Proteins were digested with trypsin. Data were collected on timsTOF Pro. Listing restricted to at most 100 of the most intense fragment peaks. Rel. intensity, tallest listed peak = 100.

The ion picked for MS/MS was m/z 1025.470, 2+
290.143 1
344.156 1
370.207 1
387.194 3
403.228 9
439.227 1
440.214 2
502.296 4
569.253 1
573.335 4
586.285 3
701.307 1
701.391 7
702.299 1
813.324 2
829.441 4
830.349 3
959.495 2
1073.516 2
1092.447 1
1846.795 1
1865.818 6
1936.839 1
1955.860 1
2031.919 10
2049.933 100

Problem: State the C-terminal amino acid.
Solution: Arginine (R).

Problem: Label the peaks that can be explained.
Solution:
y2	290.14
ANAS internal	344.16
b4	370.21
y3	403.23
b5-H2O	439.23
b5-NH3	440.21
y4	502.30
b6-NH3	569.25
y5	573.34
b6	586.29
b7	701.31
y7	701.39
b8-NH3	813.32
y8	829.44
b8	830.35
y10	1073.52
b10	1092.45
y17	1865.82
y18	1936.84
precursor	2049.93

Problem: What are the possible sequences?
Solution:
#1 IANASEDEFDEQGAAVLDR (near certain)